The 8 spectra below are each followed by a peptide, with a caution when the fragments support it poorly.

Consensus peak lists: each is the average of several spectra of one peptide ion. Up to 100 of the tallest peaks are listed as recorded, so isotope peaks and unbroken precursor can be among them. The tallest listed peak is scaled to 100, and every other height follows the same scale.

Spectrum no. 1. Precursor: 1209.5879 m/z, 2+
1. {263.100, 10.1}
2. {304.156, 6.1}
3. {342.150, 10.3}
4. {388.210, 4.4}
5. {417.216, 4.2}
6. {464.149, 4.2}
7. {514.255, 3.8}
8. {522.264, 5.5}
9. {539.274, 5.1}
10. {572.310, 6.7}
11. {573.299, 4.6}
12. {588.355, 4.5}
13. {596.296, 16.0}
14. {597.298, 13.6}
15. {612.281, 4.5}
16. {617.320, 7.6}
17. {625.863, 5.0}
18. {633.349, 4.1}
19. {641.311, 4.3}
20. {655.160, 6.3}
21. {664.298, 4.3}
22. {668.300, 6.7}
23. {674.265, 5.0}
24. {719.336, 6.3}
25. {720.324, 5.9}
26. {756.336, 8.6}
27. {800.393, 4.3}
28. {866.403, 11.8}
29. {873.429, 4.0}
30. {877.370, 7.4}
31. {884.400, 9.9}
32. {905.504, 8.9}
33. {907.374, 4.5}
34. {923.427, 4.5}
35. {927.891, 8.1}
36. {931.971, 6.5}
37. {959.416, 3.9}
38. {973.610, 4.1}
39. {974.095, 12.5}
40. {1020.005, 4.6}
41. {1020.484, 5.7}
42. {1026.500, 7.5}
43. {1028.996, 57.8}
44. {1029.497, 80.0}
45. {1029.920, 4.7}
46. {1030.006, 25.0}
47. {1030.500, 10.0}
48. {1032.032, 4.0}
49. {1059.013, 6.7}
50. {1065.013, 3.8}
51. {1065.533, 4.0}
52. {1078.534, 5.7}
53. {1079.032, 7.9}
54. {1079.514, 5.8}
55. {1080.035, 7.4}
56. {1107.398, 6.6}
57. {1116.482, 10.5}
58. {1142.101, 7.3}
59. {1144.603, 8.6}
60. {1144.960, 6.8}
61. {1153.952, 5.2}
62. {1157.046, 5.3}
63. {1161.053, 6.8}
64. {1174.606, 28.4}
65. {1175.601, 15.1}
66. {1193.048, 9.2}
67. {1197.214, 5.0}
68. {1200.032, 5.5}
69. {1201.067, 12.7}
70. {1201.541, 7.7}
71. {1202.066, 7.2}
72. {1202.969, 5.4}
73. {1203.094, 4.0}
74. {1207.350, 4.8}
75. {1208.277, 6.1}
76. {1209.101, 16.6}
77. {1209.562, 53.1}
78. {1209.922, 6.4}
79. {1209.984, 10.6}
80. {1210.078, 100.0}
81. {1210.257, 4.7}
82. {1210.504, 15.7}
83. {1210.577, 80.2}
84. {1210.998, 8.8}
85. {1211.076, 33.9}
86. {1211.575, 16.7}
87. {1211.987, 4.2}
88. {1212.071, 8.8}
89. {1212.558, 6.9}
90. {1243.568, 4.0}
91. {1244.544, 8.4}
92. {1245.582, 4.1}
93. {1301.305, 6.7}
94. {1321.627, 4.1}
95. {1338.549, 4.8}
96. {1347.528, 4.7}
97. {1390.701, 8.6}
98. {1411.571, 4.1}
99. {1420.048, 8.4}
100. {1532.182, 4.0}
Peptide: DFVPLM[Oxidation]FYSQPDGPIVGSGTFK
P(correct): 99%
Modifications: oxidation on M6; Chemical formula: C113H164N24O33S; Monoisotopic mass: 2417.1613 Da; Residues the ladder does not order: D1-F2, P4-L5, Y8-S9, P11-G13, P14-V16, S18-K22
Assignments: 263.100 = b2, 522.264 = y5-NH3, 539.274 = y5, 572.310 = b5, 596.296 = y6, 668.300 = int. PLM[Oxidation]FY, 719.336 = b6, 866.403 = b7, 905.504 = y9, 1020.005 = y19-H2O++, 1020.484 = y19-NH3++, 1028.996 = y19++, 1029.497 = y19++ isotope, 1030.006 = y19++ 2nd isotope, 1030.500 = y19++ 3rd isotope, 1078.534 = y20++, 1079.032 = y20++ isotope, 1116.482 = b9, 1174.606 = y12, 1175.601 = y12 isotope, 1201.067 = precursor-NH3++, 1209.562 = precursor++, 1210.078 = precursor++ isotope, 1210.577 = precursor++ 2nd isotope, 1211.076 = precursor++ 3rd isotope, 1244.544 = b10

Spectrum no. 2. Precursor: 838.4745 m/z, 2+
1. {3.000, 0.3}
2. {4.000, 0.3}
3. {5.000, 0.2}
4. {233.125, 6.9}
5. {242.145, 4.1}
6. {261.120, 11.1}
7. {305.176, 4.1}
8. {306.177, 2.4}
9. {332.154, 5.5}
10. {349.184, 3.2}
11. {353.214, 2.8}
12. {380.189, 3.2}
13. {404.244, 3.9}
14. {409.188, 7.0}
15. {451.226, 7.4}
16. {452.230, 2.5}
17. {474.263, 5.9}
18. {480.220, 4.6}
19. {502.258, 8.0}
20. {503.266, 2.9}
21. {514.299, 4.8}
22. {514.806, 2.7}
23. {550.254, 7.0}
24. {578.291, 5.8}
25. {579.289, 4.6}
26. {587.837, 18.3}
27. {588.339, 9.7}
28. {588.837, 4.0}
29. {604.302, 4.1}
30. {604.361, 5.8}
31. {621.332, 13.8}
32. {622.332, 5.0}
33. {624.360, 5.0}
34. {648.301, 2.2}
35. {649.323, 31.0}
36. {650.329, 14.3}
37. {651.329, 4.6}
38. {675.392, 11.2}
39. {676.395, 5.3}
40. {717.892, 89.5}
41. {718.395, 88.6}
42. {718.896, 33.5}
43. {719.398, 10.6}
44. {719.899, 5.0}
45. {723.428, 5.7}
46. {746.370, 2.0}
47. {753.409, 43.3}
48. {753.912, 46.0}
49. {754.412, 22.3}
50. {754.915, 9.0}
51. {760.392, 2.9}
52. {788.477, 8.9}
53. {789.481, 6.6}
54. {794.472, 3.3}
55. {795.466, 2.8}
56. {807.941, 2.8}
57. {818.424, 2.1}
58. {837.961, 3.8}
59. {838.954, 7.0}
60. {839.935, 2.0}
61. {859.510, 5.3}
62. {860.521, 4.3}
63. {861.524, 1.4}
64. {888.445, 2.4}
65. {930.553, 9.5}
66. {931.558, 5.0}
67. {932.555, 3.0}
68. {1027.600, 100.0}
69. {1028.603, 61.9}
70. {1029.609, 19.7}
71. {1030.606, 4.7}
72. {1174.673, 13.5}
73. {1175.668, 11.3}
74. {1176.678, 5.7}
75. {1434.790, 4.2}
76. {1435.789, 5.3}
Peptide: AVAPYFPAAIASLVASK
P(correct): 99%
Modifications: none; Chemical formula: C80H126N18O21; Monoisotopic mass: 1674.9345 Da; Residues the ladder does not order: A1-V2, P4-Y5, S12-L13, A15-K17
Assignments: 233.125 = int. PY-CO, 242.145 = b3, 261.120 = int. PY, 305.176 = y3, 332.154 = int. APY, 353.214 = int. PAAI, 404.244 = y4, 474.263 = a5, 502.258 = b5, 503.266 = b5 isotope, 514.299 = y11++, 514.806 = y11++ isotope, 587.837 = y12++, 588.339 = y12++ isotope, 588.837 = y12++ 2nd isotope, 604.361 = y6, 621.332 = a6, 622.332 = a6 isotope, 649.323 = b6, 650.329 = b6 isotope, 651.329 = b6 2nd isotope, 675.392 = y7, 676.395 = y7 isotope, 717.892 = y14++, 718.395 = y14++ isotope, 718.896 = y14++ 2nd isotope, 719.398 = y14++ 3rd isotope, 746.370 = b7, 753.409 = y15++, 753.912 = y15++ isotope, 754.412 = y15++ 2nd isotope, 754.915 = y15++ 3rd isotope, 788.477 = y8, 789.481 = y8 isotope, 859.510 = y9, 860.521 = y9 isotope, 861.524 = y9 2nd isotope, 888.445 = b9, 930.553 = y10, 931.558 = y10 isotope, 932.555 = y10 2nd isotope, 1027.600 = y11, 1028.603 = y11 isotope, 1029.609 = y11 2nd isotope, 1030.606 = y11 3rd isotope, 1174.673 = y12, 1175.668 = y12 isotope, 1176.678 = y12 2nd isotope, 1434.790 = y14, 1435.789 = y14 isotope

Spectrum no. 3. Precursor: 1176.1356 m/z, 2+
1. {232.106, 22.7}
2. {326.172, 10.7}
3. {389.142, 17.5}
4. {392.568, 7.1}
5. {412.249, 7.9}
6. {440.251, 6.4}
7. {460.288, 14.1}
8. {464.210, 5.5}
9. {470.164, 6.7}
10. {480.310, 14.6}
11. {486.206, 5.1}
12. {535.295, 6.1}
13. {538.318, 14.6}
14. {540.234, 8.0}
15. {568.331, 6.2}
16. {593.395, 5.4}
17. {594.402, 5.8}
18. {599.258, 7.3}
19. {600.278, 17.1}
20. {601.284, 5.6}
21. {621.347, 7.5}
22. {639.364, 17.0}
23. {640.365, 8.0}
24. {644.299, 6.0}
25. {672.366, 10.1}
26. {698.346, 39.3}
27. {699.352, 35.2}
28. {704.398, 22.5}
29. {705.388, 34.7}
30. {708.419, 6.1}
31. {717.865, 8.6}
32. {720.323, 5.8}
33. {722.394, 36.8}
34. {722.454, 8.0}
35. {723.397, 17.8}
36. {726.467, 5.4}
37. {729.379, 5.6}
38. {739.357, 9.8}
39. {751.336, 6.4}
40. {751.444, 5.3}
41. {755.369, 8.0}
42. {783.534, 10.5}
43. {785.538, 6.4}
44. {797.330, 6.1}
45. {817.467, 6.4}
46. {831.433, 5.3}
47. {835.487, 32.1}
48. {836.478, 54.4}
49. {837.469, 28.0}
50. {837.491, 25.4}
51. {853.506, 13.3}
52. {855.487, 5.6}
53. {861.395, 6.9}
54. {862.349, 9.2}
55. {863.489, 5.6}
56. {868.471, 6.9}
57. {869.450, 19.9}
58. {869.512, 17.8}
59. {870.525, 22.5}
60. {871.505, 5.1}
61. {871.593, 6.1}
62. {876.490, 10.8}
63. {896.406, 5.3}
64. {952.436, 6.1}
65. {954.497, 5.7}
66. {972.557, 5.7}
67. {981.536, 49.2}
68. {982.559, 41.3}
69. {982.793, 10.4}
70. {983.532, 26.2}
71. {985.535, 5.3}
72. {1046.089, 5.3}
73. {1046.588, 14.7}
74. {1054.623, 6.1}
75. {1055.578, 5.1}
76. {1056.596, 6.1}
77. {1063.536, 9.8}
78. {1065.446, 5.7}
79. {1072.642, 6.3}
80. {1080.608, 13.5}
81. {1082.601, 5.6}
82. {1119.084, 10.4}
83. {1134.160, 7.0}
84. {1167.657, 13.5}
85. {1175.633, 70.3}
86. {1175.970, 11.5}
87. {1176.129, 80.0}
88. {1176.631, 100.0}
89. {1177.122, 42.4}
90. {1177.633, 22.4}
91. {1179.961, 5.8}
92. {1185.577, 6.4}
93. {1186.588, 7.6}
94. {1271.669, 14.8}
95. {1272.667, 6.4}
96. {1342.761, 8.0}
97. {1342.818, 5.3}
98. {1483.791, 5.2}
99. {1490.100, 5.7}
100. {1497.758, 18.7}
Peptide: C[Carbamidomethyl]VEPLVGLLVSEAN[Deamidated]PAQLSVVR
P(correct): 55%
Not ruled out: C[Carbamidomethyl]VEPLVGLLVSEANPAQ[Deamidated]LSVVR (prob. 45%)
Assignments for the leading candidate: 232.106 = a2, 326.172 = int. VEP, 389.142 = b3, 460.288 = y4, 480.310 = int. PLVGL, 486.206 = b4, 593.395 = int. PLVGLL, 698.346 = b6, 699.352 = b6 isotope, 755.369 = b7, 868.471 = b8, 869.512 = y8, 981.536 = b9, 1046.588 = y20++, 1055.578 = y10, 1056.596 = y10 isotope, 1080.608 = b10, 1167.657 = b11, 1176.129 = precursor++, 1176.631 = precursor++ isotope, 1177.122 = precursor++ 2nd isotope, 1177.633 = precursor++ 3rd isotope, 1271.669 = y12, 1272.667 = y12 isotope, 1483.791 = y14

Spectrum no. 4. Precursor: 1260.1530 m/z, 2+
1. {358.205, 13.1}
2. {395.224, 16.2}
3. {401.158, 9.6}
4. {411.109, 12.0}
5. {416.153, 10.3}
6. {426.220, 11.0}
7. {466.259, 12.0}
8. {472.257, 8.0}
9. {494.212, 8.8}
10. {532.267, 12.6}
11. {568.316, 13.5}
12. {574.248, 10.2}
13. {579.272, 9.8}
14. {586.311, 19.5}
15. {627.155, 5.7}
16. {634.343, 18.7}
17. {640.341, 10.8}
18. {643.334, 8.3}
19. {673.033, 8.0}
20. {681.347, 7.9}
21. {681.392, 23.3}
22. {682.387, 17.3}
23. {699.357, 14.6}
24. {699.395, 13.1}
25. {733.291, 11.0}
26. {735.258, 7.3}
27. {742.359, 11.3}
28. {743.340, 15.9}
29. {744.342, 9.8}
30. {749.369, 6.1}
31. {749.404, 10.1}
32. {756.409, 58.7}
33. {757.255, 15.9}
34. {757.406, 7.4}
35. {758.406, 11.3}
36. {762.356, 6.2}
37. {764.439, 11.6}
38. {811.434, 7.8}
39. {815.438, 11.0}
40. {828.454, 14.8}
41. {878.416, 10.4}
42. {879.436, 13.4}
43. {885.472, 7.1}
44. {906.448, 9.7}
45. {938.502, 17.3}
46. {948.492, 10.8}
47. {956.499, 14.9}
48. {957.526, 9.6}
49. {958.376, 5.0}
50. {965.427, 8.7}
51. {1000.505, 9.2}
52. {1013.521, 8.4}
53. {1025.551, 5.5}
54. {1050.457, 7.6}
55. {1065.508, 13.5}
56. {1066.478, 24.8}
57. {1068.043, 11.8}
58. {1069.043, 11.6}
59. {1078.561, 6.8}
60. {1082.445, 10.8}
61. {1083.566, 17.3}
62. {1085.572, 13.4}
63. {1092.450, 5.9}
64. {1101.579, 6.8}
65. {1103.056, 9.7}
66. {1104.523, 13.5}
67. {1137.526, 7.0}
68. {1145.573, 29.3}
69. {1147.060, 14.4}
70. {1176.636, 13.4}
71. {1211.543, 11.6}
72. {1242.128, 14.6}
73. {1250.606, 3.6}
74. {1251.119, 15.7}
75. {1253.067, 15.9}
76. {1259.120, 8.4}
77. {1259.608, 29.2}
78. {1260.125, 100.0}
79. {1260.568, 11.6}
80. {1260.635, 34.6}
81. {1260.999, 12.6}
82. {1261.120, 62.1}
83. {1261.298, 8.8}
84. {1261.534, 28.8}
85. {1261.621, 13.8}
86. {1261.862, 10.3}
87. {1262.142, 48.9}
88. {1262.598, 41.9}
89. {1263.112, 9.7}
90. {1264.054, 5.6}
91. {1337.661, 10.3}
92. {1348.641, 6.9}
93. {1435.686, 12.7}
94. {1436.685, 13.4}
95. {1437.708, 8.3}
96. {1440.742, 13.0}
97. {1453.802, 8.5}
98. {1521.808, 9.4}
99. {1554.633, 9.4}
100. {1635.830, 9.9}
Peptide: AATAALSLGAGAGAVSIATSEDPAATFK
P(correct): 99%
Modifications: none; Chemical formula: C109H179N29O39; Monoisotopic mass: 2518.2915 Da; Residues the ladder does not order: A1-A4, A5-S7, A10-G11, A12-A14, P23-A24, T26-K28
Assignments: 395.224 = y3, 466.259 = y4, 586.311 = b7, 634.343 = y6, 681.392 = b8-H2O, 682.387 = b8-H2O isotope, 699.395 = b8, 749.369 = y7, 756.409 = b9, 757.406 = b9 isotope, 878.416 = y8, 965.427 = y9, 1066.478 = y10, 1083.566 = b14, 1103.056 = y24++, 1137.526 = y11, 1250.606 = y12, 1251.119 = precursor-H2O++, 1260.125 = precursor++, 1260.635 = precursor++ isotope, 1261.120 = precursor++ 2nd isotope, 1261.621 = precursor++ 3rd isotope, 1337.661 = y13, 1436.685 = y14, 1437.708 = y14 isotope, 1453.802 = b18, 1635.830 = y17

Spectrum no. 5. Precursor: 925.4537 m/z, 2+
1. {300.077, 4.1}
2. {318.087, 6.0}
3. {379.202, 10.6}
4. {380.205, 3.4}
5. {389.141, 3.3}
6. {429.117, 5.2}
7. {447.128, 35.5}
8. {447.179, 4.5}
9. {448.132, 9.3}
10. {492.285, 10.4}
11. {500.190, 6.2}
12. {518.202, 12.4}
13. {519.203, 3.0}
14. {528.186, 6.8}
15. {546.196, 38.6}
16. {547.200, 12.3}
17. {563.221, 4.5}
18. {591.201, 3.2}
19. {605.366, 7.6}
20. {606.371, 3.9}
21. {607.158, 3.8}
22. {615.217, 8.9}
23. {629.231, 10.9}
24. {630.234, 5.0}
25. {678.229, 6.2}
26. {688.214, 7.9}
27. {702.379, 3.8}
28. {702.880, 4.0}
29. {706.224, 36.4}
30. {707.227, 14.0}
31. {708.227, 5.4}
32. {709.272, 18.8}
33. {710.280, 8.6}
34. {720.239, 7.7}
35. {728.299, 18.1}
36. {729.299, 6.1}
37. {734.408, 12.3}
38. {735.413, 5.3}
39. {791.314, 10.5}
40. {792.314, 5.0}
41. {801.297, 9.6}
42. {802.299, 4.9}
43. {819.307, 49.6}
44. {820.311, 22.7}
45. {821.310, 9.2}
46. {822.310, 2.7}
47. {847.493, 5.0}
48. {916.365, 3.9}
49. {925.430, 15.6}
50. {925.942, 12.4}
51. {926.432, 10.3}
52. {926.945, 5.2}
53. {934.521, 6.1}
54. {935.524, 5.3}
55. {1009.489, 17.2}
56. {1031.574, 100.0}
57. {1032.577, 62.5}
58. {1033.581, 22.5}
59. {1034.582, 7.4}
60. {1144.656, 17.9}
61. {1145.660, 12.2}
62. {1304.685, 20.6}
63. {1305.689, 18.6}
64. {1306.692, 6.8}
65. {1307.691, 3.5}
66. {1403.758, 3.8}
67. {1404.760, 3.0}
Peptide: DSDEVC[Carbamidomethyl]LPSLELLFGR
P(correct): 99%
Modifications: carbamidomethylation on C6; Chemical formula: C80H128N20O28S; Monoisotopic mass: 1848.8928 Da; Residues the ladder does not order: D1-D3, F14-R16
Assignments: 300.077 = b3-H2O, 318.087 = b3, 379.202 = y3, 380.205 = y3 isotope, 389.141 = int. EVC[Carbamidomethyl], 429.117 = b4-H2O, 447.128 = b4, 448.132 = b4 isotope, 492.285 = y4, 518.202 = a5, 519.203 = a5 isotope, 528.186 = b5-H2O, 546.196 = b5, 547.200 = b5 isotope, 605.366 = y5, 606.371 = y5 isotope, 678.229 = a6, 688.214 = b6-H2O, 702.379 = y12++, 702.880 = y12++ isotope, 706.224 = b6, 707.227 = b6 isotope, 708.227 = b6 2nd isotope, 734.408 = y6, 735.413 = y6 isotope, 791.314 = a7, 792.314 = a7 isotope, 801.297 = b7-H2O, 802.299 = b7-H2O isotope, 819.307 = b7, 820.311 = b7 isotope, 821.310 = b7 2nd isotope, 822.310 = b7 3rd isotope, 847.493 = y7, 916.365 = b8, 925.430 = precursor++, 925.942 = precursor++ isotope, 926.432 = precursor++ 2nd isotope, 926.945 = precursor++ 3rd isotope, 934.521 = y8, 935.524 = y8 isotope, 1031.574 = y9, 1032.577 = y9 isotope, 1033.581 = y9 2nd isotope, 1034.582 = y9 3rd isotope, 1144.656 = y10, 1145.660 = y10 isotope, 1304.685 = y11, 1305.689 = y11 isotope, 1306.692 = y11 2nd isotope, 1307.691 = y11 3rd isotope, 1403.758 = y12, 1404.760 = y12 isotope

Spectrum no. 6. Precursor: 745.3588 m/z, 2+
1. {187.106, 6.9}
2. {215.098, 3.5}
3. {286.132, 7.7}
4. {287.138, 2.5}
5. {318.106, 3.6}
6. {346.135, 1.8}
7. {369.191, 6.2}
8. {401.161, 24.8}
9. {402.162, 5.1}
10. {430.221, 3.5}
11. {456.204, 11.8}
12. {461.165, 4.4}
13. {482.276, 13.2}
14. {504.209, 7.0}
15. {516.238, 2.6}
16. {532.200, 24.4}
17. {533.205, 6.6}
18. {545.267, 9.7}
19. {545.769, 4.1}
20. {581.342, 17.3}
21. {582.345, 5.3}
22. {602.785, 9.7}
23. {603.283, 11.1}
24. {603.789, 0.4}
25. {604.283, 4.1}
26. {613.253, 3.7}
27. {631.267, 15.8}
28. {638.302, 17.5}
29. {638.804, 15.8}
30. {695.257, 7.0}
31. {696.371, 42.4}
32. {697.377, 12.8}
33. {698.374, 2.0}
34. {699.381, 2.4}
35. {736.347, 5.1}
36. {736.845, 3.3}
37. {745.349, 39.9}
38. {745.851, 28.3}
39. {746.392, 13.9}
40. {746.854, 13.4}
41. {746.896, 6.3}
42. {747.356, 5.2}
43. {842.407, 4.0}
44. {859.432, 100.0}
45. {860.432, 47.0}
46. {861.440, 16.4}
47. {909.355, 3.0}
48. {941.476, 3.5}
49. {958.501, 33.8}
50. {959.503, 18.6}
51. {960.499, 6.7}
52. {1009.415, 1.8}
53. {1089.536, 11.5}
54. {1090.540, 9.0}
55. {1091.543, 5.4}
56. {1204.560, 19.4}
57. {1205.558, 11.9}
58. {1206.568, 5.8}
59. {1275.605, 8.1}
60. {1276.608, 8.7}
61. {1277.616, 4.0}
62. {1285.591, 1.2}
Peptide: DVADMVYDVLHGR
P(correct): 99%
Modifications: none; Chemical formula: C64H100N18O21S; Monoisotopic mass: 1488.7031 Da; Residues the ladder does not order: D1-V2, H11-R13
Assignments: 187.106 = a2, 215.098 = b2, 286.132 = b3, 287.138 = b3 isotope, 318.106 = int. ADM, 346.135 = int. DMV, 369.191 = y3, 401.161 = b4, 402.162 = b4 isotope, 430.221 = y7++, 482.276 = y4, 504.209 = a5, 532.200 = b5, 533.205 = b5 isotope, 545.267 = y9++, 545.769 = y9++ isotope, 581.342 = y5, 582.345 = y5 isotope, 602.785 = y10++, 603.283 = y10++ isotope, 603.789 = y10++ 2nd isotope, 613.253 = b6-H2O, 631.267 = b6, 638.302 = y11++, 638.804 = y11++ isotope, 696.371 = y6, 697.377 = y6 isotope, 698.374 = y6 2nd isotope, 736.347 = precursor-H2O++, 736.845 = precursor-H2O++ isotope, 745.349 = precursor++, 745.851 = precursor++ isotope, 842.407 = y7-NH3, 859.432 = y7, 860.432 = y7 isotope, 861.440 = y7 2nd isotope, 909.355 = b8, 941.476 = y8-NH3, 958.501 = y8, 959.503 = y8 isotope, 960.499 = y8 2nd isotope, 1089.536 = y9, 1090.540 = y9 isotope, 1091.543 = y9 2nd isotope, 1204.560 = y10, 1205.558 = y10 isotope, 1206.568 = y10 2nd isotope, 1275.605 = y11, 1276.608 = y11 isotope, 1277.616 = y11 2nd isotope

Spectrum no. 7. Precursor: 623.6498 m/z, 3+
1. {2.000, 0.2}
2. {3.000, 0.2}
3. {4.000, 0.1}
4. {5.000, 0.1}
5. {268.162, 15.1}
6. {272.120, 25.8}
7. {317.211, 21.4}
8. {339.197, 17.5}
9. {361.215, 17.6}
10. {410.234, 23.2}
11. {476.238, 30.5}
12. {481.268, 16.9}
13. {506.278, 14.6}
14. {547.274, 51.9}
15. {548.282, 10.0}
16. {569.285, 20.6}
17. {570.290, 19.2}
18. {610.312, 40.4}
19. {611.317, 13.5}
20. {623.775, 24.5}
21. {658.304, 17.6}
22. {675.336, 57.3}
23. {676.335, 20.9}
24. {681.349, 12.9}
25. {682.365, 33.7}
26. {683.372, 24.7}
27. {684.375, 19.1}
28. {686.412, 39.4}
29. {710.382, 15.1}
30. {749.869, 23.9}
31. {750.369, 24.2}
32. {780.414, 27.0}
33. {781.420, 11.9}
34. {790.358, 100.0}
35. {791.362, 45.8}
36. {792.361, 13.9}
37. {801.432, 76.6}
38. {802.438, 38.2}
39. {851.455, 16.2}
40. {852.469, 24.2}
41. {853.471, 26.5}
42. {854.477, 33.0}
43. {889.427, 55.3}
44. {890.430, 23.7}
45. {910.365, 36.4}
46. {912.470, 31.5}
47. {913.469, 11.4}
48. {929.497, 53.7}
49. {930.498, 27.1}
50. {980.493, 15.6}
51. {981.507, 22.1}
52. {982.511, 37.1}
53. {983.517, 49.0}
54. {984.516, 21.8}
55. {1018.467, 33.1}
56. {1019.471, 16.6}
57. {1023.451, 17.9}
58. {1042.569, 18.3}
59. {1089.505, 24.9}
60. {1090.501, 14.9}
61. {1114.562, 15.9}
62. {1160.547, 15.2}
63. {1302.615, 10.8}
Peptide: AAEVPVAAAAEVDQADVSR
P(correct): 99%
Modifications: none; Chemical formula: C78H129N23O30; Monoisotopic mass: 1867.9276 Da; Residues the ladder does not order: A1-E3, P5-V6, V17-R19
Assignments: 268.162 = int. PVA, 272.120 = b3, 339.197 = int. PVAA, 361.215 = y3, 410.234 = int. PVAAA, 476.238 = y4, 481.268 = int. PVAAAA, 547.274 = y5, 548.282 = y5 isotope, 658.304 = y6-NH3, 675.336 = y6, 676.335 = y6 isotope, 749.869 = y15++, 750.369 = y15++ isotope, 780.414 = b9, 781.420 = b9 isotope, 790.358 = y7, 791.362 = y7 isotope, 792.361 = y7 2nd isotope, 851.455 = b10, 889.427 = y8, 890.430 = y8 isotope, 980.493 = b11, 1018.467 = y9, 1019.471 = y9 isotope, 1089.505 = y10, 1090.501 = y10 isotope, 1160.547 = y11, 1302.615 = y13

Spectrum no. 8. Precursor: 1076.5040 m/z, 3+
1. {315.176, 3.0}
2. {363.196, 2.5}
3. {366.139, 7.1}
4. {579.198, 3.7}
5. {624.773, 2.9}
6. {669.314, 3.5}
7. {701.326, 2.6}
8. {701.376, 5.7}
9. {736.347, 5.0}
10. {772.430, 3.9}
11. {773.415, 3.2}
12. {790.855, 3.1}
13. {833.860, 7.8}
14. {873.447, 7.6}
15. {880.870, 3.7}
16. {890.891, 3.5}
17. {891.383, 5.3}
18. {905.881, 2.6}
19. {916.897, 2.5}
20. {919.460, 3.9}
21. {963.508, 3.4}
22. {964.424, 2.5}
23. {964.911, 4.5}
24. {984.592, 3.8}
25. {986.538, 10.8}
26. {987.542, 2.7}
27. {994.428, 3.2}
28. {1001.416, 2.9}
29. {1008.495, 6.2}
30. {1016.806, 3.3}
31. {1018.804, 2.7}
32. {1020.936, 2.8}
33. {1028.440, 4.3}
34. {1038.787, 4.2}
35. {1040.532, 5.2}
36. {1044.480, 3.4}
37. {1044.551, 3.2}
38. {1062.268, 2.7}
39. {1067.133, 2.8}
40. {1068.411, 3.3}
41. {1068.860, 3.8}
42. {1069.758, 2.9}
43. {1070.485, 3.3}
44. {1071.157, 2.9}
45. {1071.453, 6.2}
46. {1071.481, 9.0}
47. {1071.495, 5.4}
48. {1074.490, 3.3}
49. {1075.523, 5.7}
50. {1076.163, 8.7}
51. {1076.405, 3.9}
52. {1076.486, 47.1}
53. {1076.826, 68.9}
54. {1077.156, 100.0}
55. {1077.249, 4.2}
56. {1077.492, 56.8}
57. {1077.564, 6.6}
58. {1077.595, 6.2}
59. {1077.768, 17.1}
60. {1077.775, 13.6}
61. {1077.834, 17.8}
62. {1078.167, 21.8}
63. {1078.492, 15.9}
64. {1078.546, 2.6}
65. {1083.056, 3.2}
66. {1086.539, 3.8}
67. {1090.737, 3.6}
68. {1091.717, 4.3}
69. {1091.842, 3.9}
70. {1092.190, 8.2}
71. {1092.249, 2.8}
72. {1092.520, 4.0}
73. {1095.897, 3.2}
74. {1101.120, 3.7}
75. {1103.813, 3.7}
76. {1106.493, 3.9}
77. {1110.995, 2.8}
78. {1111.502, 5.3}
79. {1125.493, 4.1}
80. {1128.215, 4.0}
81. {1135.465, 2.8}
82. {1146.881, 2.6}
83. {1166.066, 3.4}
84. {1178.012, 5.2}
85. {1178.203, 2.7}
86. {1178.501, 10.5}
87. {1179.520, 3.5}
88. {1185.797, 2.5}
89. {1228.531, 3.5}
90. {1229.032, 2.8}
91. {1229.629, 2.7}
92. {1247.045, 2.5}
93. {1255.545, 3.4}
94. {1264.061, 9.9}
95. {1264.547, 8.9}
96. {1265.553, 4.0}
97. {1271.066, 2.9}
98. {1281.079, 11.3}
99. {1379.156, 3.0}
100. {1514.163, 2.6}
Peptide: ASRPQEPELPSEDDNDFAGGELTAPTEGIGK
P(correct): 90%
Modifications: none; Chemical formula: C136H211N37O54; Monoisotopic mass: 3226.4902 Da; Residues the ladder does not order: A1-R3, P4-E6, P7-L9, P10-D16, G20-E21, P25-K31
Assignments: 315.176 = b3, 669.314 = b6, 701.376 = y7, 772.430 = y8, 873.447 = y9, 890.891 = b16++, 891.383 = b16++ isotope, 964.424 = b17++, 964.911 = b17++ isotope, 986.538 = y10, 987.542 = y10 isotope, 1008.495 = b9, 1028.440 = b19++, 1070.485 = precursor-H2O+++, 1076.486 = precursor+++, 1076.826 = precursor+++ isotope, 1077.156 = precursor+++ 2nd isotope, 1077.492 = precursor+++ 3rd isotope, 1178.012 = b22++, 1178.501 = b22++ isotope, 1228.531 = b23++, 1229.032 = b23++ isotope, 1229.629 = y13, 1255.545 = b24-NH3++, 1264.061 = b24++, 1264.547 = b24++ isotope, 1271.066 = y25-H2O++

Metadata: The sample analysed here came from Zea mays. Fragmentation was carried out by CID.